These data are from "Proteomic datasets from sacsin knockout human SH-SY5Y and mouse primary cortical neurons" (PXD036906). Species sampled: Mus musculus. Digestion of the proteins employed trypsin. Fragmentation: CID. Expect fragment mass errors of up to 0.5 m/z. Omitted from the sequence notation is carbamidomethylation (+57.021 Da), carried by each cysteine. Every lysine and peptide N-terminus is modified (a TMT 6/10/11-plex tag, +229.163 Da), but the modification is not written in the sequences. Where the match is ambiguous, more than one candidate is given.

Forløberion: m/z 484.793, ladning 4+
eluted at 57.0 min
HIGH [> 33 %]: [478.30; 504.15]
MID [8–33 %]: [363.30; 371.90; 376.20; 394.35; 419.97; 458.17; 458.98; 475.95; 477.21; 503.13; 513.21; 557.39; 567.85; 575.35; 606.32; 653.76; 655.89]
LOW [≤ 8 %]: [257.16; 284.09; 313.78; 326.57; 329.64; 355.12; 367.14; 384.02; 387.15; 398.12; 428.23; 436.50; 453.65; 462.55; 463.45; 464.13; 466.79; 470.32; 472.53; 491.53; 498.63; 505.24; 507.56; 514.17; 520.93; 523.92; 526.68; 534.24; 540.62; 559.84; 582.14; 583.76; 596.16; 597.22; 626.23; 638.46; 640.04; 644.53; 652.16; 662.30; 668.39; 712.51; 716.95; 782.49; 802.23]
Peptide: HHPGEPLTLVIHK (almost certain)
PTMs: only the fixed ones; Backbone bonds with an ion: 8 of 12; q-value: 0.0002; Source protein: Plexin-D1 (Plxnd1, Q3UH93); Stretches of unproven order: P3-E5, P6-T8
Peak annotations: 478.30 y11+++ | 504.15 b2 | 575.35 y8++ | 655.89 b10++ | 363.30 y4++ | 419.97 y5++ | 606.32 b9++ | 513.21 y2 | 376.20 y1 | 394.35 b5++ | 505.24 b2 iso1 | 367.14 b1 | 514.17 y2 iso1 | 626.23 y3